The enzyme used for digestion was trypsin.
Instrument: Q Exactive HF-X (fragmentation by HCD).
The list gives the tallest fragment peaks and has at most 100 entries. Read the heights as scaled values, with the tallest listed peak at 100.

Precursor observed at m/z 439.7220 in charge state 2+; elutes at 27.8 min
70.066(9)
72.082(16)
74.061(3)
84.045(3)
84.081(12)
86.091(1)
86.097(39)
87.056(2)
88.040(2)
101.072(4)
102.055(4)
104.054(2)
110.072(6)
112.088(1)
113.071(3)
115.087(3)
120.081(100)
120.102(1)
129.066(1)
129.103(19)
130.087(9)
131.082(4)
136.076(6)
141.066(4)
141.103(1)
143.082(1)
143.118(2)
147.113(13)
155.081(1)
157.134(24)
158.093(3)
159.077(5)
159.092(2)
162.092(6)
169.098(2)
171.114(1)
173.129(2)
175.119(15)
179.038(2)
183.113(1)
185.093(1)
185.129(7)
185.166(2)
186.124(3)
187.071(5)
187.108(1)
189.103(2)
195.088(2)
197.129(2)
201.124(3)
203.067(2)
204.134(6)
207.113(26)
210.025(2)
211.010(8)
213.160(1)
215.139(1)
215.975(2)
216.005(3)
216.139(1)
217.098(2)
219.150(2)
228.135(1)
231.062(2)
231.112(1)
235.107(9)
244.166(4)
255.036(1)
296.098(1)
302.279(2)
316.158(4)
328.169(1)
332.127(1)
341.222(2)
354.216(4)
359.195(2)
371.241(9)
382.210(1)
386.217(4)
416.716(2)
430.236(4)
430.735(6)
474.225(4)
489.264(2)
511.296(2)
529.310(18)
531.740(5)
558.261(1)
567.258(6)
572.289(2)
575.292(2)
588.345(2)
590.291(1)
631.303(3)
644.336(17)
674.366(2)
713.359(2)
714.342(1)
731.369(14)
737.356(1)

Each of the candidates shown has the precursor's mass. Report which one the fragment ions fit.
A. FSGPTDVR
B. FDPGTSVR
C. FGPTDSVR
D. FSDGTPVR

D, that is, FSDGTPVR. Matched ions (b and y): 4 for A, 2 for B, 2 for C and 6 for D.

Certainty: near certain
Interpreted peaks: 120.081 = F immonium | 207.113 = a2 | 529.310 = y5 | 644.336 = y6 | 72.082 = V immonium | 175.119 = y1 | 731.369 = y7 | 70.066 = P immonium | 371.241 = y3 | 235.107 = b2 | 159.077 = int GT | 354.216 = y3-NH3 | 131.082 = int GT-CO | 141.066 = int GT-H2O | 74.061 = T immonium | 158.093 = y1-NH3 | 217.098 = b2-H2O | 197.129 = int PV | 88.040 = D immonium | 511.296 = y5-H2O | 713.359 = y7-H2O | 203.067 = int SD | 112.088 = R-NH3 immonium | 228.135 = y4-NH3^2 | 332.127 = b3-H2O | 714.342 = y7-NH3